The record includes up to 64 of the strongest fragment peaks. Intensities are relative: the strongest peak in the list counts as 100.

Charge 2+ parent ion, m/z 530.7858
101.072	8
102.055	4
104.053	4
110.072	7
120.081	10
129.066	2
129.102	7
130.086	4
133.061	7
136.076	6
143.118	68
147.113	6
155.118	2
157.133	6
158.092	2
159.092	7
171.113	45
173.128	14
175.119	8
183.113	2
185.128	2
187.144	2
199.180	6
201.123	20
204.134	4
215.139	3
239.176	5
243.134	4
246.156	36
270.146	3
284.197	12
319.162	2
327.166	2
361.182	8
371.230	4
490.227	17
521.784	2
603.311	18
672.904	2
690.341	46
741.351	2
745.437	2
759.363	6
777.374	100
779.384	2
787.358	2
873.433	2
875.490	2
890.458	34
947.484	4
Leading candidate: GLLSSLEDAR
Probability correct: 0.99
Close rivals: none found
Chemical formula: C44H77N13O17
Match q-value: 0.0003
Source protein: Echinoderm microtubule-associated protein-like 5 (Eml5, Q8BQM8)
Protein positions: 1560-1569
Taxon: Mus musculus
Measured neutral mass: 1059.557 Da
Order taken from the database: G1-L2
Interpreted peaks: 777.374 y(7) | 143.118 a(2) | 690.341 y(6) | 171.113 b(2) | 246.156 y(2) | 890.458 y(8) | 201.123 internal LS | 603.311 y(5) | 490.227 y(4) | 173.128 internal LS-CO | 284.197 b(3) | 175.119 y(1) | 361.182 y(3) | 759.363 y(7)-H2O | 102.055 Imm-E | 243.134 internal LE | 371.230 b(4) | 215.139 internal LE-CO | 158.092 y(1)-NH3 | 183.113 internal LS-H2O | 521.784 precursor-H2O^2 | 873.433 y(8)-NH3

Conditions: The sample material stems from Mus musculus. Proteins were proteolysed with trypsin. The mass spectrometer was Q Exactive.